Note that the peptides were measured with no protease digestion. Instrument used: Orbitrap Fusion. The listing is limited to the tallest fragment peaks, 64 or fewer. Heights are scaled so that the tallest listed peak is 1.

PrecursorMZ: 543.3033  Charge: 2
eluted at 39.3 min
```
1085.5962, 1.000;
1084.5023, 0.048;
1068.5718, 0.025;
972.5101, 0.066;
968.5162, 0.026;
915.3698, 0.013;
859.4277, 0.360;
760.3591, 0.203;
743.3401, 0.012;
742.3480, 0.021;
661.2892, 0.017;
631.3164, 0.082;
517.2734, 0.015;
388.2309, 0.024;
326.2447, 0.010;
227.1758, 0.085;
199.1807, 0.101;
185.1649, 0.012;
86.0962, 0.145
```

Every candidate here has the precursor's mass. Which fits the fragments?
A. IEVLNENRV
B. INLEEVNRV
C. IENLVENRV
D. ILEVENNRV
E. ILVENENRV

Best fit: E
Matched b and y ions by option: 5 for A, 3 for B, 4 for C, 6 for D and 9 for E.

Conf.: firm
Fragment assignments:
- precursor, 1085.5962
- y7, 859.4277
- y6, 760.3591
- imm(L/I), 86.0962
- a2, 199.1807
- b2, 227.1758
- y5, 631.3164
- y8, 972.5101
- b8, 968.5162
- y3, 388.2309
- y6-H2O, 742.3480
- y4, 517.2734
- b3, 326.2447